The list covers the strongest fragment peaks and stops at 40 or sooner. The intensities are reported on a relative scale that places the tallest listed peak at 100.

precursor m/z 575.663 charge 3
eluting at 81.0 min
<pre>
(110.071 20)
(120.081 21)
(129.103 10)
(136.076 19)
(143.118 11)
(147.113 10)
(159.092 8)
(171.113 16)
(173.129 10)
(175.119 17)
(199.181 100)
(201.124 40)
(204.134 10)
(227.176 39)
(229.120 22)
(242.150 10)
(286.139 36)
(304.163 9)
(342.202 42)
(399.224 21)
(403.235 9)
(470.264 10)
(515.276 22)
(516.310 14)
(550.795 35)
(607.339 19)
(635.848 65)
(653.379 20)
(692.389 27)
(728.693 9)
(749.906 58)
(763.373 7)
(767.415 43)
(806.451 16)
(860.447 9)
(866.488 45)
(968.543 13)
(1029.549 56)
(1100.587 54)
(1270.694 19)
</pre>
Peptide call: ILDIGLAYVNHLVER (0.99)
Modifications: none; Elemental formula: C79H129N21O22; Theoretical neutral mass: 1723.9621 Da; Explained intensity: 88%; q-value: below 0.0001; Protein match: Vacuolar protein sorting-associated protein 41 homolog (Vps41, Q5KU39); Organism: Mus musculus; Observed mass: 1723.967 Da; Residues whose order the peaks leave open: none
Fragment ions: 175.119 is y1 +R; 304.163 is y2 +E; 403.235 is y3 +V; 516.310 is y4 +L; 653.379 is y5 +H; 767.415 is y6 +N; 866.488 is y7 +V; 1029.549 is y8 +Y; 515.276 is y8++; 1100.587 is y9 +A; 550.795 is y9++; 607.339 is y10++ +L; 1270.694 is y11 +G; 635.848 is y11++; 692.389 is y12++ +I; 749.906 is y13++ +D; 806.451 is y14++ +L; 227.176 is b2 +IL; 342.202 is b3 +D; 199.181 is a2; 143.118 is int(IG-CO); 171.113 is int(IG); 201.124 is int(LD-CO); 229.120 is int(LD); 242.150 is int(GLA); 286.139 is int(DIG); 399.224 is int(LDIG); 110.071 is immonium H; 136.076 is immonium Y

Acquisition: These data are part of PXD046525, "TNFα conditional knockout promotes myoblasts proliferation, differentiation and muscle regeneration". Taxonomy: Mus musculus. Sample conditions: material: primary myoblasts; genotype: floxed control (Tnf flox); time: 2 days differentiation; extract: nuclear protein fraction. Protease used: trypsin. MS/MS on Orbitrap Exploris 480, fragmentation by HCD.